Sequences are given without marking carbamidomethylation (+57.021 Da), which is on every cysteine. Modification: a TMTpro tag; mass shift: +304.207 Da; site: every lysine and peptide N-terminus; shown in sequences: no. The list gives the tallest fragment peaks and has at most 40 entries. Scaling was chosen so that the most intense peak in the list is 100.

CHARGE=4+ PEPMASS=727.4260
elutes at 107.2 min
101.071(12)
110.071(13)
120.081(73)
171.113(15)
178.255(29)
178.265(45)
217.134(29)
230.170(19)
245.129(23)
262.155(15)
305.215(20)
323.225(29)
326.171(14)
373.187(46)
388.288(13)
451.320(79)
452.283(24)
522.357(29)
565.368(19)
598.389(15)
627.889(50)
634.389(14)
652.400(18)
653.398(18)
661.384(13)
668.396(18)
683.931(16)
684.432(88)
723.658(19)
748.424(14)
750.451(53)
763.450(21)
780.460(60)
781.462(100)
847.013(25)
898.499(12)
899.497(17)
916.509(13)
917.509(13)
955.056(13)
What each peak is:
* 451.32 = y1
* 522.36 = y2
* 653.40 = y3
* 750.45 = y4
* 627.89 = b6 2+
* 684.43 = b7 2+
* 847.01 = b10 2+
* 955.06 = b12-H2O 2+
* 326.17 = internal-PVE
* 120.08 = imm. F
* 305.22 = tag ion
Top candidate: GKFALEIPVEFSMVPMAK (probable)
Modified residues: only the fixed ones
Matched intensity: 40%
Backbone bonds with an ion: 7 of 17
Species: Mus musculus
Residues whose order the peaks leave open: G1-E6, P8-E10, F11-V14

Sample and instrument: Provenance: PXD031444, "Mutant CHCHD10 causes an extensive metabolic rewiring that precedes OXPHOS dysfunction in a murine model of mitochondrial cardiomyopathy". The biological material was derived from Mus musculus. Digestion: trypsin. The instrument was Orbitrap Fusion Lumos, and the fragmentation method was HCD.